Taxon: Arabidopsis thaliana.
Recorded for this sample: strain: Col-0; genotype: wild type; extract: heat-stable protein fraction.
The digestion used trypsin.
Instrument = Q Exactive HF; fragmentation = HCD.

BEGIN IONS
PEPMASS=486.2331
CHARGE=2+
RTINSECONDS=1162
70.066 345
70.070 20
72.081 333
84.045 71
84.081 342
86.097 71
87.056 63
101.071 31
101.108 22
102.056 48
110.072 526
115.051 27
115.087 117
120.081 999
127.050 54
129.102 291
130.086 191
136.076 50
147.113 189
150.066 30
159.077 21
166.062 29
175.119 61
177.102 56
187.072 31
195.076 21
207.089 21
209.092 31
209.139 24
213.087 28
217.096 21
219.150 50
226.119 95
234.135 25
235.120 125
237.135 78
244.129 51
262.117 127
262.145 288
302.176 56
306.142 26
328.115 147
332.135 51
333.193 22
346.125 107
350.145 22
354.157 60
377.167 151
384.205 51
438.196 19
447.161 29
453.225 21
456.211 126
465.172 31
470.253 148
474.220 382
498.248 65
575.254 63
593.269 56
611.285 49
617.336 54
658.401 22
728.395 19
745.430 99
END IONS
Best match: GGFVHPDDK
Estimated confidence: confident
PTMs: none
Intensity explained: 77%
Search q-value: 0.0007
Taxon: Arabidopsis thaliana
What each peak is: 120.081 -> immonium F, 110.072 -> immonium H, 474.220 -> y4, 70.066 -> immonium P, 84.081 -> immonium K-17, 72.081 -> immonium V, 129.102 -> y1-18, 262.145 -> y2, 130.086 -> y1-17, 147.113 -> y1, 377.167 -> y3, 470.253 -> a5, 328.115 -> internal PDD, 262.117 -> b3, 456.211 -> y4-18, 235.120 -> internal HP, 237.135 -> internal VH, 498.248 -> b5, 87.056 -> a2, 593.269 -> y5-18, 384.205 -> internal FVH, 244.129 -> y2-18, 611.285 -> y5, 465.172 -> internal HPDD, 213.087 -> internal PD, 115.051 -> b2, 306.142 -> y5^2+, 209.139 -> internal VH-28, 101.108 -> immonium K, 350.145 -> internal HPD